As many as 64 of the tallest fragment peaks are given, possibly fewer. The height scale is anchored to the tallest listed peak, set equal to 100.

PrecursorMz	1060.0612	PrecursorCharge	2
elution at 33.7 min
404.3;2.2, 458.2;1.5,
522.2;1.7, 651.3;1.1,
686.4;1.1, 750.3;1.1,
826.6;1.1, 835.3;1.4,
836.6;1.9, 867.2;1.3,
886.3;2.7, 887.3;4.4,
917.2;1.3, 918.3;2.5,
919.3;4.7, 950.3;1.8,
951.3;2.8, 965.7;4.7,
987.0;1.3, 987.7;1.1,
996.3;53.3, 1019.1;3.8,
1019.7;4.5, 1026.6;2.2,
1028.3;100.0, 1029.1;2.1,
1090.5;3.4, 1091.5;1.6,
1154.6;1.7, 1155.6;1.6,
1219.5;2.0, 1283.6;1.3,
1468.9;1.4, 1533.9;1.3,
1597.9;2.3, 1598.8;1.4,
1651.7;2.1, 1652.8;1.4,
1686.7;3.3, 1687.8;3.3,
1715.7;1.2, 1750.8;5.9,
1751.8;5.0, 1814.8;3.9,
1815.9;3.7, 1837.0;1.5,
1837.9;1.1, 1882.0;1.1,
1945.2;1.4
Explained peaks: 404.3 [b1] | 522.2 [y4] | 836.6 [b2] | 965.7 [b3] | 1597.9 [b9] | 1598.8 [b9 iso1] | 1815.9 [b11]
Possible sequences:
1) (itraq8)-VK(itraq8)EGM(ox)SIVEAM(ox)ER, probability 90%
Modified residues: an iTRAQ 8-plex tag on the N-terminus, an iTRAQ 8-plex tag on K2, oxidation on M5 and oxidation on M11
Chemical formula: C75[13C]14H155N23[15N]2O29S2
Precursor error: -9.2 ppm
Bonds covered: 5 of 12
Neutral mass: 2118.108 Da
Order taken from the database: G4-E9, A10-M11, E12-R13

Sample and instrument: The sample was prepared from Rattus rattus. Sample conditions: material: INS-1E insulinoma cells; strain: INS-1E. The protease here was trypsin. Acquisition details: instrument LTQ Orbitrap Velos, fragmentation CID. Fragment masses are of low resolution, good to about 0.5 m/z.